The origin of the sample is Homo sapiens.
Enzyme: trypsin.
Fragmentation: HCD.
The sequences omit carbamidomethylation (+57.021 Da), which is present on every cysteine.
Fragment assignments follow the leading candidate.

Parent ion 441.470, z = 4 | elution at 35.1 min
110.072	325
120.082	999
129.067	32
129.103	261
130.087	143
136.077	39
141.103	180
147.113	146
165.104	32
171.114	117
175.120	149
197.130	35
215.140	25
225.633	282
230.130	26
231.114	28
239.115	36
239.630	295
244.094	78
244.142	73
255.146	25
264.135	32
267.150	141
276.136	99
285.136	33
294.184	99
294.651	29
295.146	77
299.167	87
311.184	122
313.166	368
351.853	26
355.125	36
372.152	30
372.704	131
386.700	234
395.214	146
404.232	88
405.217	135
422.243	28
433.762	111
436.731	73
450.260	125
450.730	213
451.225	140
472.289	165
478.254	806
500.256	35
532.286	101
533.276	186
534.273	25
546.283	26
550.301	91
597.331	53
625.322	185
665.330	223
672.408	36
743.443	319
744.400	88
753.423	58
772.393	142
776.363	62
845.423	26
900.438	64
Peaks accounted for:
147.113 → y1 +K
294.184 → y2 +F
422.243 → y3 +Q
550.301 → y4 +Q
665.330 → y5 +N[Deamidated]
244.142 → b2 +RS
478.254 → b4 +PH
239.630 → b4^2
625.322 → b5 +F
313.166 → b5^2
772.393 → b6 +F
386.700 → b6^2
450.730 → b7^2 +Q
129.103 → y1-H2O
130.087 → y1-NH3
404.232 → y3-H2O
405.217 → y3-NH3
533.276 → y4-NH3
845.423 → y7-H2O
450.260 → a4
597.331 → a5
744.400 → a6
244.094 → internal-N[Deamidated]Q
267.150 → internal-FF-CO
276.136 → internal-FQ
285.136 → internal-HF
295.146 → internal-FF
372.152 → internal-N[Deamidated]QQ
110.072 → immonium H
120.082 → immonium F
Interpretation: RSPHFFQPTN[Deamidated]QQFK, probability 90%
Chemical formula: C81H115N23O22
Matched intensity: 67%
Bond coverage: 10 of 13
Protein match: THO complex subunit 1 (THOC1, Q96FV9)
Position in protein: 503-516
Observed mass: 1761.851 Da
Order taken from the database: R1-S2, P3-H4, P8-T9